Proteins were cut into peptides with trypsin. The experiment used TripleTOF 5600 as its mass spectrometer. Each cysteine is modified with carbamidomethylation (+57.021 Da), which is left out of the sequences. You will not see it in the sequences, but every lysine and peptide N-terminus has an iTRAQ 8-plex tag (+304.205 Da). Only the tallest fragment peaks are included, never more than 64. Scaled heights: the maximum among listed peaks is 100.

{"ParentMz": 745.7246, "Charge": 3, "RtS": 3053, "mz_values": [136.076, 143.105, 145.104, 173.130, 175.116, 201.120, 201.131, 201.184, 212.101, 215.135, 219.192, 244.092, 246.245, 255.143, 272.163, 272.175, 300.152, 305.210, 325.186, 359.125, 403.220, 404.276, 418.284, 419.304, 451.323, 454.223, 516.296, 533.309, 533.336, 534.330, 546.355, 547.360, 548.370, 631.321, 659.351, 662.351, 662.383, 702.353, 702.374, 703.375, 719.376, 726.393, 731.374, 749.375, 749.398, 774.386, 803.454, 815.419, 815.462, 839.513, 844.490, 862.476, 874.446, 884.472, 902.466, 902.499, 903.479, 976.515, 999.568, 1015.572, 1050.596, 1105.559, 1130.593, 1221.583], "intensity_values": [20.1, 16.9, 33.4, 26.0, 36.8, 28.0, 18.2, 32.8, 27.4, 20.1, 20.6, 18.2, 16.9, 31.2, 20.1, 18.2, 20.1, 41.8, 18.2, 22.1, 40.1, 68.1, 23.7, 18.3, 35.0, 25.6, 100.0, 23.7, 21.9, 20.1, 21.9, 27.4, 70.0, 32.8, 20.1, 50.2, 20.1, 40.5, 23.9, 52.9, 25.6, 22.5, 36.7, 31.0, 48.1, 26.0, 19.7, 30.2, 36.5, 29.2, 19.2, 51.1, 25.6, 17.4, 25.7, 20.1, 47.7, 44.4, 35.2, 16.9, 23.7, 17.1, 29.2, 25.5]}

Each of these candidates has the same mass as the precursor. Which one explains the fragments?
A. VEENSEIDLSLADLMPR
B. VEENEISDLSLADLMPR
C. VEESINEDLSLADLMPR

C.

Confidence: very strong, 99%
Peaks accounted for: 175.116: y1, 255.143: y2-NH3, 272.175: y2, 300.152: int(LAD), 305.210: tag ion, 403.220: y3, 404.276: b1, 516.296: y4, 631.321: y5, 662.351: b3, 702.353: y6, 731.374: b4-H2O, 749.398: b4, 862.476: b5, 884.472: y8-H2O, 902.466: y8, 976.515: b6, 1015.572: y9, 1105.559: b7, 1130.593: y10